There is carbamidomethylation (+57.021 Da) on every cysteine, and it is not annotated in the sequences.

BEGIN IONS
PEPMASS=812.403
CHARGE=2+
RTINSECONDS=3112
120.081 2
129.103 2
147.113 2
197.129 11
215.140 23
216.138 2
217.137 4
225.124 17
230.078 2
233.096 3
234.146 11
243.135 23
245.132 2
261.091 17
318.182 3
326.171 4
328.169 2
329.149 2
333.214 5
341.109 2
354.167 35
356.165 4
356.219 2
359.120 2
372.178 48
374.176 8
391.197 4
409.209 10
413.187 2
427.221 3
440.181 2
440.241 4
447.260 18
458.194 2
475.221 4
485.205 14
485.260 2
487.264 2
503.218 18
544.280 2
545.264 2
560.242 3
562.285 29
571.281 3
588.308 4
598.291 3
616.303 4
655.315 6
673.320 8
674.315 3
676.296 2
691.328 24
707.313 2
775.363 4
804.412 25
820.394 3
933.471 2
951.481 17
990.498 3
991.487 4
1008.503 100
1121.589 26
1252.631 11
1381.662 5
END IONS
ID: ELEMIGFIEN(deam)NVSK
Estimated probability: 85%
Runners-up: ELEMIGFIENN(deam)VSK - 10%
Too few site-determining ions to place the modification firmly.
Mods: deamidation on N10
Elemental formula: C71H114N16O25S
Calculated mass: 1622.7862 Da
Explained intensity: 89%
Cleavages seen: 12 of 13
Stretches of unproven order: E1-L2
Interpreted peaks for the first candidate: 147.113 is y1, 234.146 is y2, 333.214 is y3, 447.260 is y4, 562.285 is y5, 691.328 is y6, 804.412 is y7, 951.481 is y8, 1008.503 is y9, 1121.589 is y10, 1252.631 is y11, 1381.662 is y12, 243.135 is b2, 372.178 is b3, 503.218 is b4, 616.303 is b5, 673.320 is b6, 820.394 is b7, 933.471 is b8, 129.103 is y1-H2O, 544.280 is y5-H2O, 545.264 is y5-NH3, 990.498 is y9-H2O, 225.124 is b2-H2O, 354.167 is b3-H2O, 485.205 is b4-H2O, 598.291 is b5-H2O, 655.315 is b6-H2O, 215.140 is a2, 475.221 is a4, 588.308 is a5, 217.137 is int MI-CO, 230.078 is int N(deam)N, 233.096 is int EM-CO, 245.132 is int MI, 261.091 is int EM, 318.182 is int IGF, 329.149 is int N(deam)NV, 341.109 is int EN(deam)N-H2O, 356.165 is int LEM-H2O, 359.120 is int EN(deam)N, 374.176 is int LEM, 120.081 is Imm-F

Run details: Sample organism: Homo sapiens. Protease: trypsin. For these spectra the fragmentation method was HCD.